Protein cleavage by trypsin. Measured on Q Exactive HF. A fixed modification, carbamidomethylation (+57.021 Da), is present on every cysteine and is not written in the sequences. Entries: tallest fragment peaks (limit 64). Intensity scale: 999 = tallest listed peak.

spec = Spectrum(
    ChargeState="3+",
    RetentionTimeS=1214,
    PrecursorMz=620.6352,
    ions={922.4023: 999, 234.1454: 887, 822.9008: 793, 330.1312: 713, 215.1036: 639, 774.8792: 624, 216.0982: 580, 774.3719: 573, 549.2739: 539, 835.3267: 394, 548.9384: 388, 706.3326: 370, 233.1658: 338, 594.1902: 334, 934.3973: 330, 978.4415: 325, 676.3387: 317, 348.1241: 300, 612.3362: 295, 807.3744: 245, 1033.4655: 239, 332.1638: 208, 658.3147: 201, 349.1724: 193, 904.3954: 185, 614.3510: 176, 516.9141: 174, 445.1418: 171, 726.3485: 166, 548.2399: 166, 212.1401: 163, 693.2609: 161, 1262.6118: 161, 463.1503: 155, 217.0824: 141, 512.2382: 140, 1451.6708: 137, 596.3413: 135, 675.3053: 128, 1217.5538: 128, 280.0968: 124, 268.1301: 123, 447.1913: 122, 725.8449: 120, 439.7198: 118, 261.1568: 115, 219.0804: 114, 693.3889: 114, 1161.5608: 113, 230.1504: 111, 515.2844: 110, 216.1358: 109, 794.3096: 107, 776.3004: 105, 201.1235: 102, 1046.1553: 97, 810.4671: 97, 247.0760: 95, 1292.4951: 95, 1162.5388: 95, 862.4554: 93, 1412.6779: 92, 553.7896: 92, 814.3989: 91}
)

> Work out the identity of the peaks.
234.1454 is y(2) +SK, 349.1724 is y(3) +D, 512.2382 is y(4) +Y, 675.3053 is y(5) +Y, 835.3267 is y(6) +C, 934.3973 is y(7) +V, 1033.4655 is y(8) +V, 1161.5608 is y(9) +K, 1262.6118 is y(10) +T, 725.8449 is y(12)²⁺ +ST, 774.3719 is y(13)²⁺ +P, 822.9008 is y(14)²⁺ +P, 548.9384 is y(14)³⁺, 216.0982 is b(2) +TN, 216.1358 is y(2)-H2O, 814.3989 is y(14)-NH3²⁺, 515.2844 is PSTTK internal, 612.3362 is PPSTTK internal, 614.3510 is PSTTKV internal, 549.2739 is y(14)³⁺+i, 726.3485 is y(12)²⁺+i, 774.8792 is y(13)²⁺+i

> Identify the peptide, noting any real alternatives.
TNPPSTTKVVCYYDSK [firm]